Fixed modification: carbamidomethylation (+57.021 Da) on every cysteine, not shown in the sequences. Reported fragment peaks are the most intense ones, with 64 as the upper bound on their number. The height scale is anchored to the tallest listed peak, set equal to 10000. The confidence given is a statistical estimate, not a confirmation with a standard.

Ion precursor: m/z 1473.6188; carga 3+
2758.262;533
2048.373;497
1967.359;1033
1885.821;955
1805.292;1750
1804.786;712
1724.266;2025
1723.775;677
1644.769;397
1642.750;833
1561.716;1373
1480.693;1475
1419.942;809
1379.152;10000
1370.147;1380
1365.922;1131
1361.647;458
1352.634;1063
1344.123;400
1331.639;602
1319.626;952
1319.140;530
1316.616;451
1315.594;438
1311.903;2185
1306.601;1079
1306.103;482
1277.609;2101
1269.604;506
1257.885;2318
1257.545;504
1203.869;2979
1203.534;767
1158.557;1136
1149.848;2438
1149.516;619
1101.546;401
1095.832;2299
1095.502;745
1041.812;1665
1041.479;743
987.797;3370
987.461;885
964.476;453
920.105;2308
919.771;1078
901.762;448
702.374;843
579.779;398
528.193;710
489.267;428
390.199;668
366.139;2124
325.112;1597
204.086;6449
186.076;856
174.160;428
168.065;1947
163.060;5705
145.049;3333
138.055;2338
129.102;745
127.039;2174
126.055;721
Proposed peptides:
#1 KYFGN(HexNAc2Hex9)ETASAEVVGHFDNVVGADK - 90%
Mods: an N-glycan of composition HexNAc2Hex9 on N5
Formula: C183H284N32O93
Intensity explained: 54%
Cleavages seen: 5 of 23
From protein: pH-regulated antigen PRA1 (PRA1, P87020)
Taxon: Candida albicans
Measured neutral mass: 4417.835 Da
Residues the ladder does not order: K1-V13, G14-H15, F16-D17, N18-V19, G21-K24
Annotation:
- 390.199: y4
- 489.267: y5
- 702.374: y7
- 964.476: y9
- 1158.557: y11
- 579.779: y11 2+
- 129.102: y1-H2O
- 138.055: HexNAc fragment
- 168.065: HexNAc-2H2O
- 186.076: HexNAc-H2O
- 204.086: HexNAc
- 366.139: HexHexNAc
- 528.193: Hex2HexNAc
- 919.771: Y1 3+
- 987.461: Y2 3+
- 1041.479: Y3 3+
- 1095.502: Y4 3+
- 1149.516: Y5 3+
- 1277.609: Y0 2+
- 1379.152: Y1 2+
- 1480.693: Y2 2+
- 1561.716: Y3 2+
- 1642.750: Y4 2+
- 1723.775: Y5 2+
- 920.105: Y1 3+ 13C
- 1041.812: Y3 3+ 13C
- 1095.832: Y4 3+ 13C
- 1149.848: Y5 3+ 13C
- 1724.266: Y5 2+ 13C

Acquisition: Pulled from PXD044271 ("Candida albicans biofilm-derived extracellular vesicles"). The biological source of the sample is Candida albicans. The sample: strain: SC5314; material: biofilm-derived extracellular vesicles; medium: RPMI 1640 with HEPES; time: 48 h biofilm growth. Proteolytic enzyme: trypsin. Measurements were performed with Q Exactive HF as the instrument.